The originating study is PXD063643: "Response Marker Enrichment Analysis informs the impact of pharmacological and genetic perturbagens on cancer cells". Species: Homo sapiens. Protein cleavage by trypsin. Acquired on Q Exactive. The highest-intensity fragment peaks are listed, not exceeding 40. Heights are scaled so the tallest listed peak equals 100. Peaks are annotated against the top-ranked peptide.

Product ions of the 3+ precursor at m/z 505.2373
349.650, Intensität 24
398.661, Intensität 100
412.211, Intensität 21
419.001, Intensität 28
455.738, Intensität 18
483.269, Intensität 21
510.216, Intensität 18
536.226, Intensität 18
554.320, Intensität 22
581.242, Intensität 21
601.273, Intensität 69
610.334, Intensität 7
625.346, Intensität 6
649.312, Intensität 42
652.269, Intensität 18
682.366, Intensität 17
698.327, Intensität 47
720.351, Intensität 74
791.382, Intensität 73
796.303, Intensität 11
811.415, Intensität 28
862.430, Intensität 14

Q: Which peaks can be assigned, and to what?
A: 483.269 (y5-H3PO4); 510.216 (y4); 536.226 (b5); 581.242 (y5); 625.346 (y7-H3PO4); 649.312 (b6); 652.269 (y6); 720.351 (b7); 791.382 (b8); 862.430 (b9)

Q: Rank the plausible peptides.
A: [Acetyl]-MHPAGLAAAAAGT[Phospho]PR
Confidence: very strong

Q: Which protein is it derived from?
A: Protein YIF1B (YIF1B, Q5BJH7), residues 1 to 15.

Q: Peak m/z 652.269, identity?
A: m/z 652.269 = y6; the last 6 residues (AAGTPR), charge 1+.

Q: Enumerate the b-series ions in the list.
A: b5, b6, b7, b8 and b9.

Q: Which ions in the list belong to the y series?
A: y4, y5 and y6.